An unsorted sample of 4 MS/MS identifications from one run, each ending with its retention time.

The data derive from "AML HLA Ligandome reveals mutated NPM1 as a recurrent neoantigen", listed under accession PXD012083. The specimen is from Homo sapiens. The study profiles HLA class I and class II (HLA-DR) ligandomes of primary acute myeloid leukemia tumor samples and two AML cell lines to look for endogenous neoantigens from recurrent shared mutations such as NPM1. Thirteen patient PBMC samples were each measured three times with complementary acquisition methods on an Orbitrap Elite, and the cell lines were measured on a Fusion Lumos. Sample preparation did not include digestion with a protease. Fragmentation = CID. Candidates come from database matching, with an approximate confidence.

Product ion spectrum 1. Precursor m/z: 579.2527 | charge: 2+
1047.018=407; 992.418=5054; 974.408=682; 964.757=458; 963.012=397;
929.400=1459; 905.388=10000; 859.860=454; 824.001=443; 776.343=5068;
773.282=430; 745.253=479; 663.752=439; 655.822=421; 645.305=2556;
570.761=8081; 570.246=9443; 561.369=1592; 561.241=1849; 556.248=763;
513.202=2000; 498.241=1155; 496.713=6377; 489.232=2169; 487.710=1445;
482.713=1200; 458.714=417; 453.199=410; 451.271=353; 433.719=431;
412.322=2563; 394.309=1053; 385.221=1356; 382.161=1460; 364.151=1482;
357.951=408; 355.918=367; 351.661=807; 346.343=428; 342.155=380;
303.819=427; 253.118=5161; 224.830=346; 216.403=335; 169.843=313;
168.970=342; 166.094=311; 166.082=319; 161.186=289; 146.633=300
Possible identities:
1) DIREMMESF: almost certain, 99%
Peak labels:
y2+ 253.118
y3-H2O+ 364.151
y3+ 382.161
b3+ 385.221
b7++ 453.199
b8-H2O++ 487.710
b8++ 496.713
y4+ 513.202
p-H2O++ 570.246
b5+ 645.305
y6+ 773.282
b6+ 776.343
b7+ 905.388
b8-H2O+ 974.408
b8+ 992.418
Eluted at 139.9 min

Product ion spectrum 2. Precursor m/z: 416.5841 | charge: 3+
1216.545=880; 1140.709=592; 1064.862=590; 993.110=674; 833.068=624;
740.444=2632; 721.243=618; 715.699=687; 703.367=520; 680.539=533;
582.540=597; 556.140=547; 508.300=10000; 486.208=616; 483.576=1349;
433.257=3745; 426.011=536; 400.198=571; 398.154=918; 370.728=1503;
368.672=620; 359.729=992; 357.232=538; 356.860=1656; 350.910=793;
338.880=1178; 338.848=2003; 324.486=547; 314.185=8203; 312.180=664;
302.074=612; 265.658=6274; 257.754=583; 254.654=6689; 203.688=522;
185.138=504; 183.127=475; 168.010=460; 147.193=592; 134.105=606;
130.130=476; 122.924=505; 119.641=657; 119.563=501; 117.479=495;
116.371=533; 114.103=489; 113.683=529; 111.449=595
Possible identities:
1) RYIPPIPVHR: almost certain, 99%
Peak labels:
y4++ 254.654
b4++ 265.658
y2+ 312.180
b5++ 314.185
b6++ 370.728
b3+ 433.257
y4+ 508.300
b6+ 740.444
Eluted at 65.2 min

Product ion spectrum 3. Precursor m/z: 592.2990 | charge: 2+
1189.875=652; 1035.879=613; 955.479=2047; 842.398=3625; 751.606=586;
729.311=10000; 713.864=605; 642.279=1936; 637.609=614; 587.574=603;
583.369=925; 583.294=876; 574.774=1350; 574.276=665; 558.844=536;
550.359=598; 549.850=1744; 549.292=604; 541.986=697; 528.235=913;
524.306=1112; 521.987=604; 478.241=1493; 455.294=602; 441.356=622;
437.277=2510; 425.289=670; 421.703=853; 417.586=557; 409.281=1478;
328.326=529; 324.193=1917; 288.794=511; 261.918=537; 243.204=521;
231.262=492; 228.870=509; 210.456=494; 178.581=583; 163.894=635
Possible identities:
1) EVIISNWHW: almost certain, 99%
Peak labels:
b3-H2O+ 324.193
y6++ 421.703
b4-H2O+ 437.277
b4+ 455.294
y7++ 478.241
b5-H2O+ 524.306
y3+ 528.235
p-H2O++ 583.294
y4+ 642.279
y5+ 729.311
y6+ 842.398
y7+ 955.479
Eluted at 135.3 min

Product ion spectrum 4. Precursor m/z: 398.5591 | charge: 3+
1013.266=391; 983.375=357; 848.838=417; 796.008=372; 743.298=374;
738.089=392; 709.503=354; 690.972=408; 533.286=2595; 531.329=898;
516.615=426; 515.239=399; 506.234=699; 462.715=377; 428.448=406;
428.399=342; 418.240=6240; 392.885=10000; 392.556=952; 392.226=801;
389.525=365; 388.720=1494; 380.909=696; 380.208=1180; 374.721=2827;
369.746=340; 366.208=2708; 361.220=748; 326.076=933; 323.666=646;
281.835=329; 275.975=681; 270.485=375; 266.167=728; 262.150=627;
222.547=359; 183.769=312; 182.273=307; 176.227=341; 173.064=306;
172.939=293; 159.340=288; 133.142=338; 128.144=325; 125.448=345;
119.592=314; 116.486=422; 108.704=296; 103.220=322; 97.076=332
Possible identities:
1) KSKDGFLGVSR: almost certain, 99%
Peak labels:
y2+ 262.150
y5++ 266.167
b6-NH3++ 323.666
y3+ 361.220
b7-NH3++ 380.208
b7++ 388.720
p-H2O+++ 392.556
p-NH3+++ 392.885
y4+ 418.240
y5+ 531.329
y10++ 533.286
Eluted at 46.5 min